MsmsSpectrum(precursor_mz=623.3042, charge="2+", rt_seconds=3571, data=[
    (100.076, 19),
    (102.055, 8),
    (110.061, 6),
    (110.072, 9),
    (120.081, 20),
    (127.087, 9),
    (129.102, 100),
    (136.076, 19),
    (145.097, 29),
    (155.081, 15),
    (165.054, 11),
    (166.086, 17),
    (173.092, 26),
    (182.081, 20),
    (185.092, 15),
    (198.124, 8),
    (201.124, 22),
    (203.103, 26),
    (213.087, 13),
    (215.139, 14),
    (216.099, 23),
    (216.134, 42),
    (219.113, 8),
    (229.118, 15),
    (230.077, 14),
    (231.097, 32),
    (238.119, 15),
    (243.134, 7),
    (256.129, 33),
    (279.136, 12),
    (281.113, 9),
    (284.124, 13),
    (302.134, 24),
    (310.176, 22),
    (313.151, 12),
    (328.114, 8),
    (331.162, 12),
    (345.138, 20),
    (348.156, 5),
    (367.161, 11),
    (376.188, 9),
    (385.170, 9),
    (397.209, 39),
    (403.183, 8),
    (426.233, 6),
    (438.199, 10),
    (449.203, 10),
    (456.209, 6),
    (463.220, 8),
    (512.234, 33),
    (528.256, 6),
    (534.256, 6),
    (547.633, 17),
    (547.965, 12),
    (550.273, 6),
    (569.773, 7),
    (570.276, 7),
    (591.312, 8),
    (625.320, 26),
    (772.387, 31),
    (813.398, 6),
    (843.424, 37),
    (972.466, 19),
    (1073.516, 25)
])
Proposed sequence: ATTEAFIDSKY (prob. 99%)
Modifications: none
Bonds covered: 9 of 10
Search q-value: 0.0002
Source protein: Synapsin-3 (SYN3, O14994)
Residues: 281-291
Organism: Homo sapiens
Neutral mass: 1244.594 Da
Identified fragments:
182.081	y1
310.176	y2
397.209	y3
512.234	y4
625.320	y5
772.387	y6
843.424	y7
972.466	y8
1073.516	y9
173.092	b2
403.183	b4
528.256	y9-H2O^2+
155.081	b2-H2O
256.129	b3-H2O
385.170	b4-H2O
456.209	b5-H2O
145.097	a2
284.124	int(TEA-H2O)
302.134	int(TEA)
313.151	int(DSK-H2O)
331.162	int(DSK)
348.156	int(EAF)
376.188	int(FID)
449.203	int(TEAF)
463.220	int(FIDS)
102.055	Imm-E
120.081	Imm-F
136.076	Imm-Y

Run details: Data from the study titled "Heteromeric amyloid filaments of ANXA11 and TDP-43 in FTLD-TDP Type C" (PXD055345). The biological source of the sample is Homo sapiens. Conditions of this sample: material: prefrontal cortex, sarkosyl-insoluble filament extract; clinical group: FTLD-TDP type C; extract: sarkosyl-insoluble, chymotrypsin digest; fraction: 1. Digestion: chymotrypsin. Run on Q Exactive Plus, fragmented with HCD.